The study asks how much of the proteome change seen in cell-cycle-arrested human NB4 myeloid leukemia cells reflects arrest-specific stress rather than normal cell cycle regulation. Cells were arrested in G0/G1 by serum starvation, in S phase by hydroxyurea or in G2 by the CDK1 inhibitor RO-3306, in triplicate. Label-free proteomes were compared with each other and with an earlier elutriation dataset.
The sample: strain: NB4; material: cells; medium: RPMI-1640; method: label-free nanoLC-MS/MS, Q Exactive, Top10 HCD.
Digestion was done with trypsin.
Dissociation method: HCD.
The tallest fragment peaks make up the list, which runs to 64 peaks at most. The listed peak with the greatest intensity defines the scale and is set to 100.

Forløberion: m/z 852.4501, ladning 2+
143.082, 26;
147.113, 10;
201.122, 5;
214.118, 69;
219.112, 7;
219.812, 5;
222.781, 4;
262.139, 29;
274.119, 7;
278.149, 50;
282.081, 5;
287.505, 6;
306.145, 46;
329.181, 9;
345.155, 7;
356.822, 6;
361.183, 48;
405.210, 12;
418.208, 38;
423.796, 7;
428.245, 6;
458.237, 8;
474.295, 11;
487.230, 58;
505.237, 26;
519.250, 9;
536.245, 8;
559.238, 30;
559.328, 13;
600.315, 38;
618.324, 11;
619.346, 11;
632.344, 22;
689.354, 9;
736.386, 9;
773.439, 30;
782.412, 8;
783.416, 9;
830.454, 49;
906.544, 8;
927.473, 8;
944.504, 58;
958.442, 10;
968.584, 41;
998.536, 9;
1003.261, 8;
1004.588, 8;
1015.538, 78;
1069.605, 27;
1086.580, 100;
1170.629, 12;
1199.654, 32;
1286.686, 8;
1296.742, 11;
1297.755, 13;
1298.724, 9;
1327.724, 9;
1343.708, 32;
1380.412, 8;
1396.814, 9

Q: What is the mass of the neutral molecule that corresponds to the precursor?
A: 1702.886 Da, obtained as 2 × (m/z − 1.00728).

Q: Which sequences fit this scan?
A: [+43.0058]-VAFGSLAANGPTTLVDK (confidence 99%)

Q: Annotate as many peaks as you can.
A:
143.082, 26 b1;
147.113, 10 y1;
201.122, 5 int. SL;
214.118, 69 b2;
219.112, 7 int. AF;
219.812, 5 none;
222.781, 4 none;
262.139, 29 y2;
274.119, 7 none;
278.149, 50 none;
282.081, 5 none;
287.505, 6 none;
306.145, 46 none;
329.181, 9 int. GSLA;
345.155, 7 none;
356.822, 6 none;
361.183, 48 b3;
405.210, 12 int. FGSL;
418.208, 38 b4;
423.796, 7 none;
428.245, 6 none;
458.237, 8 none;
474.295, 11 y4;
487.230, 58 b5-H2O;
505.237, 26 b5;
519.250, 9 none;
536.245, 8 none;
559.238, 30 none;
559.328, 13 none;
600.315, 38 b6-H2O;
618.324, 11 b6;
619.346, 11 none;
632.344, 22 none;
689.354, 9 b7;
736.386, 9 none;
773.439, 30 y7;
782.412, 8 none;
783.416, 9 none;
830.454, 49 y8;
906.544, 8 none;
927.473, 8 y9-NH3;
944.504, 58 y9;
958.442, 10 none;
968.584, 41 none;
998.536, 9 none;
1003.261, 8 none;
1004.588, 8 none;
1015.538, 78 y10;
1069.605, 27 none;
1086.580, 100 y11;
1170.629, 12 none;
1199.654, 32 y12;
1286.686, 8 y13;
1296.742, 11 none;
1297.755, 13 none;
1298.724, 9 none;
1327.724, 9 none;
1343.708, 32 b14;
1380.412, 8 none;
1396.814, 9 none

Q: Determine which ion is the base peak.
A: Assignment for m/z 1086.580: y11, i.e. the last 11 residues (AANGPTTLVDK), charge 1+.

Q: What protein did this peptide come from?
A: Nuclear pore complex protein Nup50 (NUP50, Q9UKX7), residues 111 to 127.

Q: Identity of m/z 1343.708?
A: The ion b14 accounts for m/z 1343.708: the first 14 residues (VAFGSLAANGPTTL), charge 1+.

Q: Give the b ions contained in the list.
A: b1, b2, b3, b4, b5, b6, b7 and b14.